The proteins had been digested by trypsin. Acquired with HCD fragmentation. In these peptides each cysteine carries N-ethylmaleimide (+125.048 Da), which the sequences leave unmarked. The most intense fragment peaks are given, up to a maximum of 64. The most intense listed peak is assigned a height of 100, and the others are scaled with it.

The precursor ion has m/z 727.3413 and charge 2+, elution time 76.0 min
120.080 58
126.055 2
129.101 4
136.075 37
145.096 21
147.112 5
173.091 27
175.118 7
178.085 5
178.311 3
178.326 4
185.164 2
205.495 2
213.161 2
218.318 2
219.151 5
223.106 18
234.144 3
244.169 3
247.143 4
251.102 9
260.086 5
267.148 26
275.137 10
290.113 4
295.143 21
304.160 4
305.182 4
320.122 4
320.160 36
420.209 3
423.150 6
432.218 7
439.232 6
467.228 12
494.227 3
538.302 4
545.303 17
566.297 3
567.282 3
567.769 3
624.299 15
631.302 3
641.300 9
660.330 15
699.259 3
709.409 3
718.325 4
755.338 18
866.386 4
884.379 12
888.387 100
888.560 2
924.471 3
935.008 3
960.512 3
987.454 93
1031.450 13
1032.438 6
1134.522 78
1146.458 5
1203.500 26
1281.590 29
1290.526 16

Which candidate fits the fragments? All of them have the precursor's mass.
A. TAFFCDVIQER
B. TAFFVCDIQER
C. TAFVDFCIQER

The answer is B. Matched fragment ions of the b and y series: 13 for A, 16 for B and 10 for C.

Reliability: 0.99
Fragment assignments: 120.080 is imm(F), 145.096 is a2, 173.091 is b2, 175.118 is y1, 219.151 is int FV-28, 247.143 is int FV, 267.148 is int FF-28, 295.143 is int FF, 304.160 is y2, 320.160 is b3, 432.218 is y3, 439.232 is a4, 467.228 is b4, 494.227 is y7^2, 538.302 is a5, 545.303 is y4, 566.297 is b5, 567.769 is y8^2, 641.300 is y9^2, 660.330 is y5, 888.387 is y6, 987.454 is y7, 1134.522 is y8, 1281.590 is y9
Probable second peptide in the scan: YSGDFEMGFDASK, charge 2, m/z 727.30; its peaks: 147.112 is y1, 234.144 is y2, 251.102 is b2, 305.182 is y3, 420.209 is y4, 423.150 is b4, 624.299 is y6, 699.259 is b6, 755.338 is y7, 884.379 is y8, 1031.450 is y9, 1203.500 is y11, 1290.526 is y12